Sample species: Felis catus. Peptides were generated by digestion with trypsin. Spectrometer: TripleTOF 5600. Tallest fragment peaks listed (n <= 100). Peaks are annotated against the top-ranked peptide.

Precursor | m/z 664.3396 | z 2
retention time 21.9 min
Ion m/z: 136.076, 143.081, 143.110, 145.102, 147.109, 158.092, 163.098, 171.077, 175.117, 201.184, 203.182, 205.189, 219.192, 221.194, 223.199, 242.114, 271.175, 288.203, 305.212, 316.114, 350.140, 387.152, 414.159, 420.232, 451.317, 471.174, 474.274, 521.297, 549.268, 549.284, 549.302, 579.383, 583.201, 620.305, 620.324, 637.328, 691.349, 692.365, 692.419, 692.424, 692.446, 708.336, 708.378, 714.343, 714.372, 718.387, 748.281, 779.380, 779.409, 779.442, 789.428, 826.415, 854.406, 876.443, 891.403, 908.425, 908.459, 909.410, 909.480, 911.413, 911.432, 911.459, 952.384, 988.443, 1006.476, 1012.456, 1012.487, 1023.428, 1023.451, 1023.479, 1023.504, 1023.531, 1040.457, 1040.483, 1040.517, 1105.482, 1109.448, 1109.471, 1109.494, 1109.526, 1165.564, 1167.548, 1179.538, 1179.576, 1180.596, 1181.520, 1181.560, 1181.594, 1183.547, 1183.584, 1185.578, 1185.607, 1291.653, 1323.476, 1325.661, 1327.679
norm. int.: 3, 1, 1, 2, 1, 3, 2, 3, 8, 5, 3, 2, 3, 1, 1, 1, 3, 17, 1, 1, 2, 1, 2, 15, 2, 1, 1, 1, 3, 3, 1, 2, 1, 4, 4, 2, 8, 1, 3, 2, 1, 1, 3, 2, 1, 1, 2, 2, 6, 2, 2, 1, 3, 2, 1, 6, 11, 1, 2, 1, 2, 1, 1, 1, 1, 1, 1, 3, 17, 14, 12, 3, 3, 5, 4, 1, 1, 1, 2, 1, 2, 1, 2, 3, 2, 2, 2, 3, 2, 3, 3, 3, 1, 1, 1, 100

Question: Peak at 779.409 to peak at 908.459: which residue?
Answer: Gap of 129.050 observed, consistent with residue mass 129.043 for glutamate (E).

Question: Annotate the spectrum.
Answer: immonium Y = 136.076 | y1-NH3 = 158.092 | y1 = 175.117 | y2-NH3 = 271.175 | y2 = 288.203 | tag ion = 305.212 | b1 = 420.232 | y4 = 474.274 | a2 = 521.297 | b2 = 549.284 | y5-NH3 = 620.305 | b3 = 620.324 | y5 = 637.328 | b4 = 691.349 | y6 = 708.378 | y7 = 779.409 | b5 = 854.406 | y8-NH3 = 891.403 | y8 = 908.459 | b6 = 911.432 | a7 = 1012.487 | b7 = 1040.483 | parent = 1327.679

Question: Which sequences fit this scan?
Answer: (itraq8)-DEAAYGELR
Estimated confidence: near certain

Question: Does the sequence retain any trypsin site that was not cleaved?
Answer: Count: 0.

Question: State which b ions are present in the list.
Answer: b1, b2, b3, b4, b5, b6 and b7.

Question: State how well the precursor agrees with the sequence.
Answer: Calculated m/z 664.3434 implies an error of -5.7 ppm.